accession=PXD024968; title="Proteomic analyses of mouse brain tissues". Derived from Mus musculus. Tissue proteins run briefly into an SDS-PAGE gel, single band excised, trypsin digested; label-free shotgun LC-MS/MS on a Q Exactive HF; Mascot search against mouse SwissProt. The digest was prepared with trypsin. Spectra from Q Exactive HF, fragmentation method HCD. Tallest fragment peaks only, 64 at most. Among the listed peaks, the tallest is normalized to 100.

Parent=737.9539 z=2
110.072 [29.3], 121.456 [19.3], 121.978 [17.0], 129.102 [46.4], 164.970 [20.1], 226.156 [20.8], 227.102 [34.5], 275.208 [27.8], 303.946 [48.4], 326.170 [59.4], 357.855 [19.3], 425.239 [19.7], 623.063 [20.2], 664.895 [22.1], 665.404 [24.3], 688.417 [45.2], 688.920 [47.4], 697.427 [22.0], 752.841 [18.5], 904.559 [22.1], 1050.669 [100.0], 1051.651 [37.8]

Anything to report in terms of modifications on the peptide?
Negative.

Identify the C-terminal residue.
Residue: lysine (K).

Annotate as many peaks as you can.
275.208 [y2 +KK] | 697.427 [y6] | 1050.669 [y9 +PKK] | 688.417 [y12^2 +PEV] | 326.170 [b3 +VPE] | 425.239 [b4 +V] | 664.895 [b12^2] | 129.102 [y1-H2O] | 226.156 [int. PK] | 227.102 [int. PE] | 688.920 [y12^2 M+1]

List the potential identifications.
1. VPEVPKKPVPEKK	confident, 99%

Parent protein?
Titin (Ttn, A2ASS6), residues 10936 to 10948.